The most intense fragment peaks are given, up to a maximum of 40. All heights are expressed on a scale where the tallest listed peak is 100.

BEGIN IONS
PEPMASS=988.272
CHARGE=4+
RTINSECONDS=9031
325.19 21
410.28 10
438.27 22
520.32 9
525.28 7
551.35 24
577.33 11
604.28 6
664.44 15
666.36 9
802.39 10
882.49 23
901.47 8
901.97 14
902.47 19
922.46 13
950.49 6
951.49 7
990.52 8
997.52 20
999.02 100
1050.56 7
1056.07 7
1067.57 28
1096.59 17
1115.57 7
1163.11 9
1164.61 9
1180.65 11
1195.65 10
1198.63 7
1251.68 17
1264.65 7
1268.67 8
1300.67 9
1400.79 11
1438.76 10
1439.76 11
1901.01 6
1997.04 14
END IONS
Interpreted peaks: 882.49 y(7) | 997.52 y(8) | 1096.59 y(9) | 1195.65 y(10) | 1438.76 y(12) | 901.97 y(15)^2+ | 950.49 y(16)^2+ | 1997.04 y(17) | 999.02 y(17)^2+ | 666.36 y(17)^3+ | 1163.11 y(20)^2+ | 1198.63 y(21)^2+ | 1300.67 y(23)^2+ | 325.19 b(3) | 438.27 b(4) | 551.35 b(5) | 664.44 b(6) | 1067.57 b(11) | 1180.65 b(12) | 1251.68 b(13) | 990.52 y(17)-17^2+ | 1050.56 b(11)-17 | 410.28 a(4) | 902.47 y(15)^2+ M+1 | 1439.76 y(12) M+1
Top candidate: IPNLLIN(deam)GSSGIAVGM(ox)ATNIPPHNLNEVVDAC(cam)LHLLR
Confidence in the match: 85%
Alternatives: none found
Modified residues: deamidation on N7, oxidation on M16 and carbamidomethylation on C32; Formula: C172H285N49O53S2; Protein: DNA gyrase subunit A (gyrA, Q1LQH7); Species: Cupriavidus metallidurans

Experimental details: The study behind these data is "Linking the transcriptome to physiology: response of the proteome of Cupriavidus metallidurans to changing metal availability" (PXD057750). The sample originates from Cupriavidus metallidurans CH34. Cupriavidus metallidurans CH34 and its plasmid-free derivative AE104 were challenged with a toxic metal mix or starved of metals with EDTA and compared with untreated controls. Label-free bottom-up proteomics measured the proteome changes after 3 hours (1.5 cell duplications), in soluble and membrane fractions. Experimental condition: medium: Tris-buffered mineral salt medium with sodium gluconate. The proteins had been digested by trypsin. The peptide ions were fragmented by HCD; the mass spectrometer was Orbitrap Exploris 480.